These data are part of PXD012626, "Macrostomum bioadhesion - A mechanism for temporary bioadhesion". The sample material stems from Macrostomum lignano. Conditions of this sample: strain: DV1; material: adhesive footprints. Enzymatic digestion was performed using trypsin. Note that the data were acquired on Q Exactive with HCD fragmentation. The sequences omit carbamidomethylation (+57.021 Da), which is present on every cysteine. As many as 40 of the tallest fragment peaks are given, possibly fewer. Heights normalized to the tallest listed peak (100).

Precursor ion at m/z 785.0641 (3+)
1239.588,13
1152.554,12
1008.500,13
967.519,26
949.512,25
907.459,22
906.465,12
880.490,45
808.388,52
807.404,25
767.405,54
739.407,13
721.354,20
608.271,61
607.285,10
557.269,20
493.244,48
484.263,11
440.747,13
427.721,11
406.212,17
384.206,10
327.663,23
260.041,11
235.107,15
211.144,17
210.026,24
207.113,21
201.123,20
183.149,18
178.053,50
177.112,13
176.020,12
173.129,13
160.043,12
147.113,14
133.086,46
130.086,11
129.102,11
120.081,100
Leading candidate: GDRDLPILSFSGSTVSIN[+0.9840]SCVK (prob. 98%)
Modifications: deamidation on N18; Theoretical neutral mass: 2352.1631 Da
Ion assignments:
Imm-F 120.081
y1-H2O 129.102
y1-NH3 130.086
y1 147.113
internal LS-CO 173.129
internal LP-CO 183.149
internal LS 201.123
internal SF-CO 207.113
internal LP 211.144
internal SF 235.107
b6^2 327.663
b7^2 384.206
y3 406.212
b8^2 440.747
b9^2 484.263
y4 493.244
b5 557.269
y5 608.271
y6 721.354
a7 739.407
b7 767.405
y7 808.388
b8 880.490
y8 907.459
b9-H2O 949.512
b9 967.519
y9 1008.500
y11 1152.554
y12 1239.588